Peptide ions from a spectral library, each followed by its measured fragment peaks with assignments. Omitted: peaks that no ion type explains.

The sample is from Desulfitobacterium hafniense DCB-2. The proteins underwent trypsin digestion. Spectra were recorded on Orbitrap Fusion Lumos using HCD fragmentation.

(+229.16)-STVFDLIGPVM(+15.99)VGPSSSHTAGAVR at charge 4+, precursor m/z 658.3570
	110.07   7 "H immonium"
	120.08   5 "F immonium"
	155.08   13 "GP internal"
	169.13   12 "PV-CO internal"
	175.12   6 "y1"
	197.13   7 "PV internal"
	254.15   5 "GPV internal"
	263.10   8 "FD internal"
	344.17   8 "PVM(+15.99) internal"
	401.19   5 "GPVM(+15.99) internal"
	418.25   9 "b2"
	473.29   7 "y5"
	489.33   6 "a3"
	517.32   25 "b3"
	535.28   6 "y11 2+"
	563.79   14 "y12 2+"
	574.33   12 "y6"
	613.32   4 "y13 2+"
	664.39   6 "b4"
	711.39   8 "y7"
	779.42   100 "b5"
	798.43   7 "y8"
	885.46   8 "y9"
	892.50   37 "b6"
	972.49   6 "y10"
	1005.59   6 "b7"
	1062.61   7 "b8"
	1069.54   21 "y11"
	1108.56   5 "y12-H2O"
	1126.57   43 "y12"
	1225.63   10 "y13"
Match confidence: 99%

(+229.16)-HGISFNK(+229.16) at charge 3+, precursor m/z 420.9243
	120.08   57 "F immonium"
	184.12   45 "b1 2+"
	207.12   34 "SF-CO internal"
	212.63   14 "b2 2+"
	217.10   3 "SF-H2O internal"
	230.17   88 "tag ion"
	235.11   3 "SF internal"
	269.17   2 "b3 2+"
	303.69   16 "b4-H2O 2+"
	312.69   9 "b4 2+"
	339.24   13 "a1"
	367.23   35 "b1"
	376.28   46 "y1"
	396.26   5 "a2"
	424.26   100 "b2"
	473.30   18 "y2-NH3"
	490.33   71 "y2"
	509.35   18 "a3"
	537.34   22 "b3"
	596.38   6 "a4"
	606.36   16 "b4-H2O"
	624.38   14 "b4"
	637.40   14 "y3"
	724.43   12 "y4"
Match confidence: 99%

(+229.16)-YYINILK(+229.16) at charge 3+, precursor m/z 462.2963
	136.08   8 "Y immonium"
	230.17   71 "tag ion"
	365.24   12 "a1"
	376.28   97 "y1"
	393.24   45 "b1"
	489.36   67 "y2"
	528.31   17 "a2"
	556.30   100 "b2"
	602.45   9 "y3"
	641.39   9 "a3"
	669.39   32 "b3"
	716.49   6 "y4"
	755.43   11 "a4"
	783.43   41 "b4"
Match confidence: 99%

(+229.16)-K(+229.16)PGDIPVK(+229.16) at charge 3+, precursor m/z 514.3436
	230.17   55 "tag ion"
	270.11   12 "PGD internal"
	286.71   3 "y3 2+"
	294.22   10 "b1 2+"
	376.28   29 "y1"
	428.77   100 "b4 2+"
	475.35   14 "y2"
	485.32   6 "b5 2+"
	533.84   4 "b6 2+"
	559.44   5 "a1"
	572.40   59 "y3"
	587.44   15 "b1"
	685.49   18 "y4"
	856.54   20 "b4"
	954.59   17 "y7"
	969.62   4 "b5"
Match confidence: 99%